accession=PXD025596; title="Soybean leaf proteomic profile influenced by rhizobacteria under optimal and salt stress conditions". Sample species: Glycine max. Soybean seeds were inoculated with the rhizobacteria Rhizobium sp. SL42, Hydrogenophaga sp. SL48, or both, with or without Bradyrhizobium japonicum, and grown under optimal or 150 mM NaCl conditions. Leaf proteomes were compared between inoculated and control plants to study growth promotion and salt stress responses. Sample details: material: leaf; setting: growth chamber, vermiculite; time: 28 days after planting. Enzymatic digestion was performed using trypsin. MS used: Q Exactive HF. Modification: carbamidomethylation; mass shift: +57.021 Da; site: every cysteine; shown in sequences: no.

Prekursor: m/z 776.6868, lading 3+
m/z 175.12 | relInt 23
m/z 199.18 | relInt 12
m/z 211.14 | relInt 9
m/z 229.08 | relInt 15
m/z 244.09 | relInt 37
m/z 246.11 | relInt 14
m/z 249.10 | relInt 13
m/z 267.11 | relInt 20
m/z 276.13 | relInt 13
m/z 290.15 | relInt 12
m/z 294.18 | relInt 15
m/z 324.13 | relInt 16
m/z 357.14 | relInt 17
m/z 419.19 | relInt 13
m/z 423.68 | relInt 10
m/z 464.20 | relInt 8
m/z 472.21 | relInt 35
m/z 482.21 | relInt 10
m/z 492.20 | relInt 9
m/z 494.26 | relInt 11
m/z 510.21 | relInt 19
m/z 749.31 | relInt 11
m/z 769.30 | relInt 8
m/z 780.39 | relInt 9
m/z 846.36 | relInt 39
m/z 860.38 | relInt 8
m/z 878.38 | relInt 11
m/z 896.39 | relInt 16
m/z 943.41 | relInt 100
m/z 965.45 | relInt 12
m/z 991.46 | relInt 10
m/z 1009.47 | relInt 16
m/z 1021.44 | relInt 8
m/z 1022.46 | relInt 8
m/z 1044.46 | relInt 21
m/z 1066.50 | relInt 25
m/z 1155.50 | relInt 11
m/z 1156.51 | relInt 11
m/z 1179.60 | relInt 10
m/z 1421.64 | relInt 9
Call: EHGWPTSTLFQTPPTNDEDR, 99%
Modified residues: none | Elemental formula: C101H146N28O36 | Calculated mass: 2327.0455 Da | Error: -3.0 ppm | Share of listed intensity explained: 60% | Bonds covered: 12 of 19 | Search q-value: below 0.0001 | Protein match: Haloacid dehalogenase-like hydrolase domain-containing protein (LOC100810469, I1KSZ7) | Residues: 138-157 | Organism: Glycine max | Observed mass: 2327.039 Da
Matched peaks: 175.12 -> y1; 290.15 -> y2; 419.19 -> y3; 749.31 -> y6; 846.36 -> y7; 423.68 -> y7^2+; 943.41 -> y8; 472.21 -> y8^2+; 1044.46 -> y9; 267.11 -> b2; 324.13 -> b3; 510.21 -> b4; 896.39 -> b8; 1009.47 -> b9; 249.10 -> b2-H2O; 492.20 -> b4-H2O; 878.38 -> b8-H2O; 991.46 -> b9-H2O; 276.13 -> int. FQ